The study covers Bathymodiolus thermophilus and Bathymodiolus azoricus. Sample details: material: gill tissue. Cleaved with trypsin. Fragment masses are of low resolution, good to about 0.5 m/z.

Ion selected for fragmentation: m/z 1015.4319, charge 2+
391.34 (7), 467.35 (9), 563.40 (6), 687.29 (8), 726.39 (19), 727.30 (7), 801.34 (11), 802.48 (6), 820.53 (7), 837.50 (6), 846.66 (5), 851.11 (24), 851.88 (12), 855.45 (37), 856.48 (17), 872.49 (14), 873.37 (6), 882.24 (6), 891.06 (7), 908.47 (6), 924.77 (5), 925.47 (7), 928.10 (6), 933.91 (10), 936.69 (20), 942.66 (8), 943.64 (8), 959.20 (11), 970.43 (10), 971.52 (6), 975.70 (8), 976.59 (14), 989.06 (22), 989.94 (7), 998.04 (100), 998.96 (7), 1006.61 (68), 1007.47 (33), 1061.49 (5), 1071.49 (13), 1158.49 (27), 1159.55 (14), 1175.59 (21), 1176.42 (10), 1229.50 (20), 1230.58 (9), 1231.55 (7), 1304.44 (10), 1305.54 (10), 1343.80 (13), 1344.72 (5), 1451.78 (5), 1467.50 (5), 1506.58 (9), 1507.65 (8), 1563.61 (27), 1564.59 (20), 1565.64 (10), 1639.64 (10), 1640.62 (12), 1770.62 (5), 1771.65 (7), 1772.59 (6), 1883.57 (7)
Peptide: GTGNHGYNASTDEYGDMLK
Assignment confidence: 99%
Alternative assignments: none
Chemical formula: C84H124N24O33S | Calculated monoisotopic mass: 2028.8483 Da | Error: +0.4 ppm | Explained intensity: 63% | Bond coverage: 14 of 18 | Measured neutral mass: 2028.849 Da | Stretches of unproven order: G1-T2, G3-N4, G6-Y7, G15-D16
Ions assigned:
m/z 391.34: y_3
m/z 467.35: b_5
m/z 563.40: y_5
m/z 687.29: b_7
m/z 726.39: y_6
m/z 727.30: y_6 13C
m/z 801.34: b_8
m/z 802.48: b_8 13C
m/z 820.53: b_16^2
m/z 837.50: y_7-H2O
m/z 851.11: y_15^2
m/z 855.45: y_7
m/z 856.48: y_7 13C
m/z 872.49: b_9
m/z 873.37: b_9 13C
m/z 936.69: y_17^2
m/z 959.20: b_10
m/z 970.43: y_8
m/z 971.52: y_8 13C
m/z 1006.61: prec-H2O^2
m/z 1071.49: y_9
m/z 1158.49: y_10
m/z 1159.55: y_10 13C
m/z 1175.59: b_12
m/z 1176.42: b_12 13C
m/z 1229.50: y_11
m/z 1230.58: y_11 13C
m/z 1304.44: b_13
m/z 1305.54: b_13 13C
m/z 1343.80: y_12
m/z 1344.72: y_12 13C
m/z 1467.50: b_14
m/z 1506.58: y_13 or b_15-H2O
m/z 1563.61: y_14
m/z 1564.59: y_14 13C
m/z 1639.64: b_16
m/z 1640.62: b_16 13C
m/z 1770.62: b_17
m/z 1883.57: b_18